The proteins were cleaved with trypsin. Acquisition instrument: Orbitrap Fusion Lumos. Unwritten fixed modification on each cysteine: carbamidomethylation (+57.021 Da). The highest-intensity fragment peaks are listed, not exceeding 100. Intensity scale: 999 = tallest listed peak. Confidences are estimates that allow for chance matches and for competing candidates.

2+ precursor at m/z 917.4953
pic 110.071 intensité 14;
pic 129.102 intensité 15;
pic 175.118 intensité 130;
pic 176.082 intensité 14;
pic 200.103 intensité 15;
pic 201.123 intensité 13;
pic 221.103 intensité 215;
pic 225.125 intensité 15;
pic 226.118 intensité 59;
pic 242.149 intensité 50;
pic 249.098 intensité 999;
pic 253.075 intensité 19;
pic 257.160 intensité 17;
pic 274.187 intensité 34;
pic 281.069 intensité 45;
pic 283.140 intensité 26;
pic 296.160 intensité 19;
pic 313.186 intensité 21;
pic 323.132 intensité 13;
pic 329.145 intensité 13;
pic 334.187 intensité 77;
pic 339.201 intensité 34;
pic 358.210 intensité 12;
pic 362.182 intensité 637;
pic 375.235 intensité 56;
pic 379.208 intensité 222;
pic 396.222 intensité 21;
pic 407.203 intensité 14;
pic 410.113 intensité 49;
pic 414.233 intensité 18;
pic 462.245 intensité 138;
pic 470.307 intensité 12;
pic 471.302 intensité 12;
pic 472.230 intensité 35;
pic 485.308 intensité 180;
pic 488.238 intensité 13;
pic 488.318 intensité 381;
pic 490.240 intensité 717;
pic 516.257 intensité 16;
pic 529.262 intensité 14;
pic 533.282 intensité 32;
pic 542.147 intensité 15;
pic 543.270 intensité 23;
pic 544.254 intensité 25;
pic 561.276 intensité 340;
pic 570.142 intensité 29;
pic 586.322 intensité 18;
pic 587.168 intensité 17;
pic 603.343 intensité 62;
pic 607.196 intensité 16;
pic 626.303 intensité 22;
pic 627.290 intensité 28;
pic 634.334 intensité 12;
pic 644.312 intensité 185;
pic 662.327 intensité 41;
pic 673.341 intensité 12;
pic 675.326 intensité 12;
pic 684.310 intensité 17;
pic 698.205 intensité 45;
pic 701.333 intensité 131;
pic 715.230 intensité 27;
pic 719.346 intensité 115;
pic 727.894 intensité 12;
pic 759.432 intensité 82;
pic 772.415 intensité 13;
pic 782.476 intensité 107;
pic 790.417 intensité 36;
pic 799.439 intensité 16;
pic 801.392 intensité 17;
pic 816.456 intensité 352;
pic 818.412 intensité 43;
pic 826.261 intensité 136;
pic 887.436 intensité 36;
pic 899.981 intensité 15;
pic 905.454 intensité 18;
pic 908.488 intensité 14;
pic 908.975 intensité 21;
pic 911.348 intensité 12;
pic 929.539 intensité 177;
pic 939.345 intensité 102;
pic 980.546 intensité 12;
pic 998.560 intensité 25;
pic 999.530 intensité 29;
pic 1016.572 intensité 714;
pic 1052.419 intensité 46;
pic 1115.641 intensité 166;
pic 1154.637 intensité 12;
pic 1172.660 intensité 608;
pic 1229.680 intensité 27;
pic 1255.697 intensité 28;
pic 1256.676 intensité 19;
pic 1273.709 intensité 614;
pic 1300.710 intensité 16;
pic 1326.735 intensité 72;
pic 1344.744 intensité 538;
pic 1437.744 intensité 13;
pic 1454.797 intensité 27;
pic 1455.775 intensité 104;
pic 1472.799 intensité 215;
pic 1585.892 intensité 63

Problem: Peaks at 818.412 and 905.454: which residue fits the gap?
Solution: Delta = 87.042; match: serine (S) (residue mass 87.032).

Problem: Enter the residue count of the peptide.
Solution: 18 residues long.

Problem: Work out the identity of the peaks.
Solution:
110.071	imm H
175.118	y1
200.103	internal-QA
201.123	internal-SL
221.103	a2
242.149	internal-LQ
249.098	b2
257.160	y2-NH3
274.187	y2
313.186	internal-LQA
329.145	internal-GGVD
334.187	a3
358.210	y3-NH3
362.182	b3
375.235	y3
379.208	internal-HLQ
414.233	internal-LQAT
462.245	a4
470.307	y4-H2O
472.230	b4-H2O
488.318	y4
490.240	b4
533.282	a5
543.270	b5-H2O
544.254	b5-NH3
561.276	b5
586.322	y5-NH3
603.343	y5
634.334	a6
644.312	b6-H2O
662.327	b6
701.333	b7-H2O
719.346	b7
727.894	y15-H2O²⁺
759.432	y7
790.417	a8
801.392	b8-NH3
816.456	y8
818.412	b8
887.436	b9-H2O
905.454	b9
908.488	p-H2O²⁺
908.975	p-NH3²⁺
929.539	y9
998.560	y10-H2O
1016.572	y10
1115.641	y11
1172.660	y12
1255.697	y13-H2O
1256.676	y13-NH3
1273.709	y13
1326.735	y14-H2O
1344.744	y14
1454.797	y15-H2O
1455.775	y15-NH3
1472.799	y15
1585.892	y16

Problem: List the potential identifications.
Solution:
1. (pyro)-QHLQATGVSLGGVDLTVR (0.99)

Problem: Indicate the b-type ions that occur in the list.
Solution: b2, b3, b4, b5, b6, b7, b8 and b9.

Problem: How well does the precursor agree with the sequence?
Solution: Computed m/z 917.4945, giving +0.9 ppm error.

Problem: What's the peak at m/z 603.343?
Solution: m/z 603.343 is assigned as y5, that is, the last 5 residues (DLTVR), charge 1+.

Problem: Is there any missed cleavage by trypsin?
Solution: None present.